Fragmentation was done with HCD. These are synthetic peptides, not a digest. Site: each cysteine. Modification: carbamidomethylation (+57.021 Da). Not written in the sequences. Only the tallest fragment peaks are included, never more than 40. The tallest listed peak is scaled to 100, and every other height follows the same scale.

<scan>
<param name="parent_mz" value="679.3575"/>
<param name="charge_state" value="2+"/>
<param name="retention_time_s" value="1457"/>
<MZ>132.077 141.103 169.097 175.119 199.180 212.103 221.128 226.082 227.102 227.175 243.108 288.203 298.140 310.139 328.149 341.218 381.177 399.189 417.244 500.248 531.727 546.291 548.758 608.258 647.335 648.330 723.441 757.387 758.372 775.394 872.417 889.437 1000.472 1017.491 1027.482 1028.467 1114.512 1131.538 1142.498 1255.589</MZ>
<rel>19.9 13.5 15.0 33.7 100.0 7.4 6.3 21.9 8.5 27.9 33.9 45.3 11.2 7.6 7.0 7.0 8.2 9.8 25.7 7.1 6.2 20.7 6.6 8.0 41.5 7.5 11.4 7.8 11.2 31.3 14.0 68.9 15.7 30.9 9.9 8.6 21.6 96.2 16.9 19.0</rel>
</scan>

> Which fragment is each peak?
a2 (199.180), y9 (1131.538), y7 (889.437), y2 (288.203), y5 (647.335), internal NQ (243.108), y1 (175.119), y6 (775.394), y8 (1017.491), b2 (227.175), y3 (417.244), y9-NH3 (1114.512), y4 (546.291), y8-NH3 (1000.472), y7-NH3 (872.417), y6-NH3 (758.372), y6-H2O (757.387), y8-H2O 2+ (500.248), b3 (341.218)

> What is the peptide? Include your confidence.
LINQNQTEEIR
Conf.: 99%
Runners-up: none close

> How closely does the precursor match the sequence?
A theoretical m/z of 679.3571 puts the error at +0.5 ppm.

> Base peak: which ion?
The annotation at m/z 199.180 is a2, which stands for the first 2 residues (LI), charge 1+, minus CO.

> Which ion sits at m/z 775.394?
m/z 775.394: y6, the last 6 residues (QTEEIR), charge 1+.

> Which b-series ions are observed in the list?
b2 and b3.